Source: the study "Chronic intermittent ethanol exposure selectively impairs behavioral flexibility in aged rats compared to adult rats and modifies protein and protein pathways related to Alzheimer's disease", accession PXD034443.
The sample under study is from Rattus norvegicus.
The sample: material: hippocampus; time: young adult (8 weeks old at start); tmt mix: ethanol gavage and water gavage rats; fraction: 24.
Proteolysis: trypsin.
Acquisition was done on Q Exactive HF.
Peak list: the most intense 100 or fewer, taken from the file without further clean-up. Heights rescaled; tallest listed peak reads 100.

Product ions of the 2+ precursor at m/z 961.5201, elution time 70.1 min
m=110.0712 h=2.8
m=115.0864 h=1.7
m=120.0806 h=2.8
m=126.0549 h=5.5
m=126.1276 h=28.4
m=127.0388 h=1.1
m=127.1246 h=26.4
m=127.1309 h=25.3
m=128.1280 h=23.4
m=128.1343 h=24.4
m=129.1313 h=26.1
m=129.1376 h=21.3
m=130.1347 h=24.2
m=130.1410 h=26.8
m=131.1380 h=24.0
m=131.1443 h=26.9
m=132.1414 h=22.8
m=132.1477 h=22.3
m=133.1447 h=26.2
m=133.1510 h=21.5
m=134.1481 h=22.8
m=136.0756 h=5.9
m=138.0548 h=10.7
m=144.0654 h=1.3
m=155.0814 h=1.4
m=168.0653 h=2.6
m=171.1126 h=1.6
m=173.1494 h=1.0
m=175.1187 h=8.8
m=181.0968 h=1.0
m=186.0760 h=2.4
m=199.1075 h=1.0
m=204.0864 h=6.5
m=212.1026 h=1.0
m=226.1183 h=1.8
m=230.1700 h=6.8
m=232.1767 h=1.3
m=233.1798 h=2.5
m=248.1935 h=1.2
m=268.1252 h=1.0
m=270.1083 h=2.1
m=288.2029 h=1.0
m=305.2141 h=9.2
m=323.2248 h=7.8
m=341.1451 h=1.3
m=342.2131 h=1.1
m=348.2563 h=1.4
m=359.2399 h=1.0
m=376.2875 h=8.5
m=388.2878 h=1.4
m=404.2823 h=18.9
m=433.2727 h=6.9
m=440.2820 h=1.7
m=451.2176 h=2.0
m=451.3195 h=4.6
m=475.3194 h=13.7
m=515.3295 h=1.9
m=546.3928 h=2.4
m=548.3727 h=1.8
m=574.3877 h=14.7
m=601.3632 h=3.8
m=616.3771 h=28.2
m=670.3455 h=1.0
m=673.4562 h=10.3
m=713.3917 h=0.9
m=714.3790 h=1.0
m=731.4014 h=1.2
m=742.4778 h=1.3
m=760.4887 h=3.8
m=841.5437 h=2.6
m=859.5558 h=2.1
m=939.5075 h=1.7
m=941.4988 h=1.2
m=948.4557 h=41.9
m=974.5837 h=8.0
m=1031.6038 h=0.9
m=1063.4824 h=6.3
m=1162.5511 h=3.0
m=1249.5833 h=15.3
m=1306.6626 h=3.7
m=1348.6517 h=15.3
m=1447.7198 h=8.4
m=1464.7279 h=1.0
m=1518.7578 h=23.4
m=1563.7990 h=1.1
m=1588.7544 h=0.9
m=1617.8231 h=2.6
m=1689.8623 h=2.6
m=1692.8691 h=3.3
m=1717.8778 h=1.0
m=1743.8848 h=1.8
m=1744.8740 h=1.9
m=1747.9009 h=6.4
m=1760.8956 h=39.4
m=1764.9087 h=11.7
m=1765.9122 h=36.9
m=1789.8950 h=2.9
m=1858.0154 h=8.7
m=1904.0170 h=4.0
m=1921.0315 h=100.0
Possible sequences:
* (+304.21)-VAVVSVDGC(+57.02)DTGVALR, 99%
Mods: a TMTpro tag on the N-terminus and carbamidomethylation on C9
Theoretical neutral mass: 1921.0264 Da
Precursor error: -0.4 ppm
Matched intensity: 67%
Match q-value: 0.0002
From protein: Cadherin EGF LAG seven-pass G-type receptor 2 (Celsr2, Q9QYP2)
Protein positions: 704-719
Organism: Rattus norvegicus
Order not shown by the fragments: none
Fragment assignments:
175.12,y1
288.20,y2
359.24,y3
515.33,y5
616.38,y6
731.40,y7
948.46,y9
1063.48,y10
1162.55,y11
1249.58,y12
1348.65,y13
1447.72,y14
1518.76,y15
404.28,b1
475.32,b2
574.39,b3
673.46,b4
760.49,b5
859.56,b6
974.58,b7
1031.60,b8
1306.66,b10
1464.73,b12
1563.80,b13
342.21,y3-17
713.39,y7-18
714.38,y7-17
742.48,b5-18
841.54,b6-18
376.29,a1
546.39,a3
171.11,internal AV
305.21,tag ion
126.13,reporter
127.12,reporter
127.13,reporter
128.13,reporter
128.13,reporter
129.13,reporter
129.14,reporter
130.13,reporter
130.14,reporter
131.14,reporter
131.14,reporter
132.14,reporter
132.15,reporter
133.14,reporter
133.15,reporter
134.15,reporter